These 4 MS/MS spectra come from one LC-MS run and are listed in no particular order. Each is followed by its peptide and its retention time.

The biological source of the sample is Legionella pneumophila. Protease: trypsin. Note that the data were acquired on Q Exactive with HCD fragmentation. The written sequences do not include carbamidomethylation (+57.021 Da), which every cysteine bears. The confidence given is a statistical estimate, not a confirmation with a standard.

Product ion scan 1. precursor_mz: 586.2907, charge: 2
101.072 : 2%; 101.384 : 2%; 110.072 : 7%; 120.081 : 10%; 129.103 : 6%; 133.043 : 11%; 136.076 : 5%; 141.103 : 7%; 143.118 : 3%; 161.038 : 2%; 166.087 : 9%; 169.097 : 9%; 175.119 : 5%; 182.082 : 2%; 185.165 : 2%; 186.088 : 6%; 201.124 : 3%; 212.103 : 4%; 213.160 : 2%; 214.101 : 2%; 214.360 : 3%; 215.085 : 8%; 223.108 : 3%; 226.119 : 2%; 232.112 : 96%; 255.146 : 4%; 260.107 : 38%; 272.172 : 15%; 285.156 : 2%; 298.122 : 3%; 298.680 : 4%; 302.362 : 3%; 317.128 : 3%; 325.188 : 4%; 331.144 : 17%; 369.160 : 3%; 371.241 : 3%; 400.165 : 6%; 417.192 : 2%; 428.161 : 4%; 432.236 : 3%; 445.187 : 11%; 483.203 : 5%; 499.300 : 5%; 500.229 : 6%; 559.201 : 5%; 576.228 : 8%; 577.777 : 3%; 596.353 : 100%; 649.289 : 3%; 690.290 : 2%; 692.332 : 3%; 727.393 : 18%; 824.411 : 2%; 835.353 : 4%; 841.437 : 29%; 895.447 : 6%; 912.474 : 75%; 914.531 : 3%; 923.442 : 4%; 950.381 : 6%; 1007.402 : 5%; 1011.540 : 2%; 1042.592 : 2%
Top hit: CVANMPGAVPR
Chance of being right: 0.99
Competing matches: none found
Peak assignments:
596.353: y6
232.112: a2
912.474: y9
260.107: b2
841.437: y8
727.393: y7
331.144: b3
272.172: y2
445.187: b4
133.043: a1
576.228: b5
186.088: internal AN
895.447: y9-NH3
400.165: internal NMPG
559.201: b5-NH3
175.119: y1
499.300: y5
428.161: b4-NH3
325.188: internal PGAV
255.146: y2-NH3
298.680: y6++
371.241: y3
577.777: precursor-NH3++
317.128: internal ANM
824.411: y8-NH3
417.192: a4
1011.540: y10
285.156: internal VAN
226.119: internal PGA
RT (min): 19.4

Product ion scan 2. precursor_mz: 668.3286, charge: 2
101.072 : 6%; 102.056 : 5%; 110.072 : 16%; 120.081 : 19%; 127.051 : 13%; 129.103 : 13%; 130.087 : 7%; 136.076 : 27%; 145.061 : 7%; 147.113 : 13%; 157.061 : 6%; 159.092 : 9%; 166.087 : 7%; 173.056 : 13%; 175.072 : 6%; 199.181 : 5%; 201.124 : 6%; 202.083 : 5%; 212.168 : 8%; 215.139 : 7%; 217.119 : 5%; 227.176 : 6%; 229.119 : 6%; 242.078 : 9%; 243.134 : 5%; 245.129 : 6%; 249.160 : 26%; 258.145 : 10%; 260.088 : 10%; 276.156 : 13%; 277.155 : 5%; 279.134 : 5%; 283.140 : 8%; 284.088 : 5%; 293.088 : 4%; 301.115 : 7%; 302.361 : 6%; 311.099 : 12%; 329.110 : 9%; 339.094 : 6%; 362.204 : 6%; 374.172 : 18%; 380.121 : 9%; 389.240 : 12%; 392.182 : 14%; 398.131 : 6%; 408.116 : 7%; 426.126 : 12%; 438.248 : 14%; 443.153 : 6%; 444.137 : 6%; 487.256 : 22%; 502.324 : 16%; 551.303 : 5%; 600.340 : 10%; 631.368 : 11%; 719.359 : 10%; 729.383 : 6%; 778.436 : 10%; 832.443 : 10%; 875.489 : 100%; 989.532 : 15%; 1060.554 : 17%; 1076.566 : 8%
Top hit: GDSSNPFELIQ(deam)K
Chance of being right: 0.99
Competing matches: none found
Peak assignments:
875.489: y7
487.256: internal PFEL
120.081: imm(F)
374.172: internal PFE
502.324: y4
989.532: y8
438.248: y7++
147.113: y1
276.156: y2
173.056: b2
129.103: y1-H2O
389.240: y3
631.368: y5
260.088: b3
258.145: y2-H2O
600.340: internal PFELI
778.436: y6
329.110: b4-H2O
242.078: b3-H2O
1076.566: y9
145.061: a2
130.087: y1-NH3
215.139: internal EL-CO
729.383: internal PFELIQ(deam)
157.061: internal SS-H2O
443.153: b5-H2O
444.137: b5-NH3
175.072: internal SS
245.129: internal PF
227.176: internal LI
243.134: internal EL
202.083: internal SN
199.181: internal LI-CO
102.056: imm(E)
RT (min): 36.8

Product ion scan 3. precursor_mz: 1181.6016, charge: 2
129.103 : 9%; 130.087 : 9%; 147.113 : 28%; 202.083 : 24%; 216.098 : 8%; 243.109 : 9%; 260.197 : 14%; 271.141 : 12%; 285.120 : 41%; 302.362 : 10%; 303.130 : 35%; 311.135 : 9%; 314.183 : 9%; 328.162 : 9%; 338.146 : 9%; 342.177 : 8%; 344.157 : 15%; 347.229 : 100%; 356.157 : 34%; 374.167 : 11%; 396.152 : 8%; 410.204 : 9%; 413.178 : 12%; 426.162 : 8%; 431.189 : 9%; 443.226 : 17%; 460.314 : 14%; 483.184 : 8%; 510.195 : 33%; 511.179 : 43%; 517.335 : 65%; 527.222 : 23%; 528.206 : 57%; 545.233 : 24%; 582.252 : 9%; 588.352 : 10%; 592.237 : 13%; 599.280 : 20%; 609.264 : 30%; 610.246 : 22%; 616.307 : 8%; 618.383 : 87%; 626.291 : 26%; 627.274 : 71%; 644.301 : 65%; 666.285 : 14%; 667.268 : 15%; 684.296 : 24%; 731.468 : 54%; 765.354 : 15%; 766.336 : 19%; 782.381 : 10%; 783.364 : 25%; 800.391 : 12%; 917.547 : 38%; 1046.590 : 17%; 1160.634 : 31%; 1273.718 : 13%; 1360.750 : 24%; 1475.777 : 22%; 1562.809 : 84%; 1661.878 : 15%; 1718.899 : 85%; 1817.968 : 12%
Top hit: SNTAGNVGVSDSLNEWLTGISIK
Chance of being right: 0.99
Competing matches: none found
Peak assignments:
347.229: y3
618.383: y6
1718.899: y16
1562.809: y14
627.274: b7-NH3
644.301: b7
517.335: y5
528.206: b6-NH3
731.468: y7
285.120: b3-H2O
917.547: y8
303.130: b3
356.157: b4-H2O
1160.634: y10
147.113: y1
626.291: b7-H2O
783.364: b9-NH3
1360.750: y12
545.233: b6
202.083: b2
684.296: b8-NH3
527.222: b6-H2O
1475.777: y13
1046.590: y9
344.157: internal NTAG
1661.878: y15
260.197: y2
460.314: y4
1273.718: y11
413.178: b5-H2O
271.141: internal GNV
800.391: b9
1817.968: y17
374.167: b4
782.381: b9-H2O
243.109: internal AGN
328.162: internal GNVG
130.087: y1-NH3
129.103: y1-H2O
431.189: b5
616.307: a7
216.098: internal NT
342.177: internal AGNV
RT (min): 49.9

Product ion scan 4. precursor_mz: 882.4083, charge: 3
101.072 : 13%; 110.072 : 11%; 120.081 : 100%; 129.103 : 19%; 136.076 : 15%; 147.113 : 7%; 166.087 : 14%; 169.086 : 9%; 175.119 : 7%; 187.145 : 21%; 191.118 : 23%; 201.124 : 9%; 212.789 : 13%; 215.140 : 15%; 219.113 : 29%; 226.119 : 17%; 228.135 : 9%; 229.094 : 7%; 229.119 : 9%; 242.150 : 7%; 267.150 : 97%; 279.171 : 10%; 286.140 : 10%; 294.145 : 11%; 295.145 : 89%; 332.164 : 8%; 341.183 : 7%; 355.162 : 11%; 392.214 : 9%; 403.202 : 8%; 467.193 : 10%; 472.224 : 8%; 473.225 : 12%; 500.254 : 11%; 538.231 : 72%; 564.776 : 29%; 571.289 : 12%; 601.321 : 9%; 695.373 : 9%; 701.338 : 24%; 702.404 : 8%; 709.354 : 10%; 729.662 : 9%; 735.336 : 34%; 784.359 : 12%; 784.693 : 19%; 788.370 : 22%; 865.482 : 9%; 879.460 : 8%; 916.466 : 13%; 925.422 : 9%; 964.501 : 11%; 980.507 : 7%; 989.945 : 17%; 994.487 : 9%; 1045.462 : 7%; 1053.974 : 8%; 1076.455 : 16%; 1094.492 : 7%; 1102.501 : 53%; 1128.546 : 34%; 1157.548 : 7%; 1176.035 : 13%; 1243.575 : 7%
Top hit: FFFPQENSIEYDPDKSPEWNR
Chance of being right: 0.99
Competing matches: none found
Peak assignments:
120.081: imm(F)
267.150: a2
295.145: b2
1102.501: y18++
1128.546: y9
735.336: y18+++
564.776: y9++
701.338: y5
788.370: y6
784.693: y19+++ 13C
226.119: internal PQ
989.945: y16++
136.076: imm(Y)
916.466: y7
101.072: imm(Q)
1176.035: y19++
784.359: y19+++
355.162: internal PQE
201.124: internal SI
925.422: y15++
1053.974: y17++
175.119: y1
341.183: internal PDK
1045.462: y17-NH3++
1243.575: y10
RT (min): 39.3